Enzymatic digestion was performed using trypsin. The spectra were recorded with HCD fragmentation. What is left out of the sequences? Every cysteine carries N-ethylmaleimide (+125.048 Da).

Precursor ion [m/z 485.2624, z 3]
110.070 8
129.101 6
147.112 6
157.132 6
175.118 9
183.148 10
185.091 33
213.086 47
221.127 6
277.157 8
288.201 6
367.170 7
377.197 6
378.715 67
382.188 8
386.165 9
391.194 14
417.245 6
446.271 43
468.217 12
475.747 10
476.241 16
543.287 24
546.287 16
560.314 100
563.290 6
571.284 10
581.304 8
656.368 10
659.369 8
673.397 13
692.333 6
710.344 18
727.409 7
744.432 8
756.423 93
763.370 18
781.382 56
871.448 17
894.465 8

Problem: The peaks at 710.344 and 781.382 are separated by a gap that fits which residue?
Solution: The separation is 71.038, consistent with alanine (A) at residue mass 71.037.

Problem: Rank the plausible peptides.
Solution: TQHTLEALNGTLR (confidence 0.99)

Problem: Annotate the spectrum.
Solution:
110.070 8 imm(H)
129.101 6 ?
147.112 6 ?
157.132 6 ?
175.118 9 y1
183.148 10 ?
185.091 33 ?
213.086 47 b2-NH3
221.127 6 ?
277.157 8 ?
288.201 6 y2
367.170 7 b3
377.197 6 ?
378.715 67 ?
382.188 8 b7-H2O++
386.165 9 ?
391.194 14 b7++
417.245 6 ?
446.271 43 y4
468.217 12 b4
475.747 10 ?
476.241 16 ?
543.287 24 y5-NH3
546.287 16 ?
560.314 100 y5
563.290 6 b5-H2O
571.284 10 ?
581.304 8 b5
656.368 10 y6-NH3
659.369 8 ?
673.397 13 y6
692.333 6 b6-H2O
710.344 18 b6
727.409 7 y7-NH3
744.432 8 y7
756.423 93 ?
763.370 18 b7-H2O
781.382 56 b7
871.448 17 ?
894.465 8 b8

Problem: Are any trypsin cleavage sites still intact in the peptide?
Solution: It has none.

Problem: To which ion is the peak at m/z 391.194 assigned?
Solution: mz=391.194; ion=b7++; description=the first 7 residues (TQHTLEA), charge 2+

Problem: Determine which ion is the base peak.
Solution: m/z 560.314 = y5; the last 5 residues (NGTLR), charge 1+.